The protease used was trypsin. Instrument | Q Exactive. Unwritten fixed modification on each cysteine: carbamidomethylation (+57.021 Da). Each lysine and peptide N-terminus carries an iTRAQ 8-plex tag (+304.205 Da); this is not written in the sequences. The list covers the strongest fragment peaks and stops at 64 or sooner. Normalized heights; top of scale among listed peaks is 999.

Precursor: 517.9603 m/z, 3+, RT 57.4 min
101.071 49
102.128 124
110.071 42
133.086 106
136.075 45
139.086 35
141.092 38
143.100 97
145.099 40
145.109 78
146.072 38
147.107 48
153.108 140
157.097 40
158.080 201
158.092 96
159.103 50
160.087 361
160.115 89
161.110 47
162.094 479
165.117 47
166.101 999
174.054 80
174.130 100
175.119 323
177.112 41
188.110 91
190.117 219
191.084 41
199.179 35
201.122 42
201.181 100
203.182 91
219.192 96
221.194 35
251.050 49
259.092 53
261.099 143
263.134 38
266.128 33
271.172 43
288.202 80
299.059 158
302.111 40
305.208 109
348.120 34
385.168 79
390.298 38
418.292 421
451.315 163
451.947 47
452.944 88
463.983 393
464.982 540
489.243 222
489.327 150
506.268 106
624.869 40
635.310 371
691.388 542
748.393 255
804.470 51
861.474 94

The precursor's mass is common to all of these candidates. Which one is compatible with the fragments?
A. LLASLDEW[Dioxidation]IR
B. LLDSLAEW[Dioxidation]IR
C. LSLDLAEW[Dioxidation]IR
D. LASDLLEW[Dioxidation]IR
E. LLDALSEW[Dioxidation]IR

D
Matching the b and y ions to the spectrum gives 5 for A, 5 for B, 5 for C, 10 for D and 5 for E.

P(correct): 0.90
Annotation: y1 (175.12), y2 (288.20), y3 (506.27), y4 (635.31), y5 (748.39), y6 (861.47), b1 (418.29), b2 (489.33), b4 (691.39), b5 (804.47), y1-17 (158.09), y2-17 (271.17), y3-17 (489.24), a1 (390.30), intact tag (305.21)